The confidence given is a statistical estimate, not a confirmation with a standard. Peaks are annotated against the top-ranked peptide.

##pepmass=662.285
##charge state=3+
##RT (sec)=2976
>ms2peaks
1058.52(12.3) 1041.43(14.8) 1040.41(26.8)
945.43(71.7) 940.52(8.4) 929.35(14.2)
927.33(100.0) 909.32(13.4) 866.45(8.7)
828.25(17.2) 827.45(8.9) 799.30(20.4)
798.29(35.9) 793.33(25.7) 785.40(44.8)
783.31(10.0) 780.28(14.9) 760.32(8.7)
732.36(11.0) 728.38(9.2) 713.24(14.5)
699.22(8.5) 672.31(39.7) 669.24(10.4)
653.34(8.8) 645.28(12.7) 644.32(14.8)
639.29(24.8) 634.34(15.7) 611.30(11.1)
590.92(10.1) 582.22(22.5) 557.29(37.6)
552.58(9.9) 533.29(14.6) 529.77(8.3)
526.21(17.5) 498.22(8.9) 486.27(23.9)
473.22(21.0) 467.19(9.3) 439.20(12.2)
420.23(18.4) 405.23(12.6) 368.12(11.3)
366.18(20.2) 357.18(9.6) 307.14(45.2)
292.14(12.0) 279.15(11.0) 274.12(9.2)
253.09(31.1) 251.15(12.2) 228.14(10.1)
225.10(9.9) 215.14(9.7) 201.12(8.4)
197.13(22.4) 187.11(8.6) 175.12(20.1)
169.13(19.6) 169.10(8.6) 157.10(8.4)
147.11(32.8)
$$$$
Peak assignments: 147.11 y1 +K, 307.14 y2 +C[Carbamidomethyl], 420.23 y3 +L, 557.29 y4 +H, 279.15 y4²⁺, 672.31 y5 +D, 785.40 y6 +L, 945.43 y7 +C[Carbamidomethyl], 473.22 y7²⁺, 1058.52 y8 +I, 529.77 y8²⁺, 552.58 y13³⁺, 590.92 y14³⁺ +D, 467.19 b4, 582.22 b5 +D, 669.24 b6 +S, 798.29 b7 +E, 927.33 b8 +E, 1040.41 b9 +I, 783.31 b13²⁺, 780.28 b7-H2O, 909.32 b8-H2O, 187.11 a2, 439.20 a4, 225.10 DH-CO internal, 251.15 HL internal, 253.09 DH internal, 274.12 IC[Carbamidomethyl] internal, 366.18 LDH internal, 368.12 DDH internal, 526.21 C[Carbamidomethyl]LDH internal
First choice: VDDHDSEEIC[Carbamidomethyl]LDHLC[Carbamidomethyl]K
P(correct): 99%
Could also be: none found
Modified residues: carbamidomethylation on C10 and carbamidomethylation on C15 | Calculated monoisotopic mass: 1983.8302 Da | Bond coverage: 14 of 15 | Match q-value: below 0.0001 | From protein: Zinc finger CCCH-type antiviral protein 1 (ZC3HAV1, Q7Z2W4)

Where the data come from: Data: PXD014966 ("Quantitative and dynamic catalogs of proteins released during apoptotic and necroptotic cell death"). Sample from Homo sapiens. The sample: time: 7 h; method: label-free. Digest: trypsin. Peptides were fragmented with HCD.